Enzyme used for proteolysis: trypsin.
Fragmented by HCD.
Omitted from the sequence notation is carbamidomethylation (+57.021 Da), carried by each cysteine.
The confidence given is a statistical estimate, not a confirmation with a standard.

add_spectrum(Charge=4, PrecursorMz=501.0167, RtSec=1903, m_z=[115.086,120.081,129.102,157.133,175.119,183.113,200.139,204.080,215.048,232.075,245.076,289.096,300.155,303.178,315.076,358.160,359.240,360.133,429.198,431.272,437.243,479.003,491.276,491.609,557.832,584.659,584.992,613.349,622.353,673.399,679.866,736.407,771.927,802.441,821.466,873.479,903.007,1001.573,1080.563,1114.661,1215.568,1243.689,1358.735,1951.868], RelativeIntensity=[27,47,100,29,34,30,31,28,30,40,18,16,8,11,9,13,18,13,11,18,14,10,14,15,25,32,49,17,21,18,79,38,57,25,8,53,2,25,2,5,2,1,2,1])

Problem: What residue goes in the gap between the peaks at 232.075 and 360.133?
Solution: Gap of 128.058 observed, consistent with residue mass 128.059 for glutamine (Q).

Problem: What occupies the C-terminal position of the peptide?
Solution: That is arginine (R).

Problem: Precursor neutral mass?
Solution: Applying (m/z − 1.00728) × 4 yields 2000.038 Da.

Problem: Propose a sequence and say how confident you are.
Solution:
#1 ACQVALDEIKAEIEKQR [99%]

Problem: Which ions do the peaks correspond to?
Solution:
ion	m/z
y(11)²⁺	679.866
y(13)²⁺	771.927
y(7)	873.479
b(2)	232.075
y(12)²⁺	736.407
y(1)	175.119
internal KA	200.139
a(2)	204.080
y(9)²⁺	557.832
y(8)	1001.573
y(6)	802.441
y(10)²⁺	622.353
y(5)	673.399
y(3)	431.272
internal DE	245.076
y(10)-H2O²⁺	613.349
internal CQ	289.096
y(12)³⁺ M+1	491.609
y(7)²⁺	437.243
y(12)³⁺	491.276
internal LDE	358.160
b(3)	360.133
internal ALDE	429.198
y(2)	303.178
internal ALD	300.155
y(14)²⁺	821.466
y(9)	1114.661
y(11)	1358.735
y(10)	1243.689

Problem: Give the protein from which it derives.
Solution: Brefeldin A-inhibited guanine nucleotide-exchange protein 2 (ARFGEF2, Q9Y6D5), residues 35 to 51.

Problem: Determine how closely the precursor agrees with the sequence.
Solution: The m/z calculates to 501.0163, so the error is +0.8 ppm.

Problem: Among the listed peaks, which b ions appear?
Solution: b2 and b3.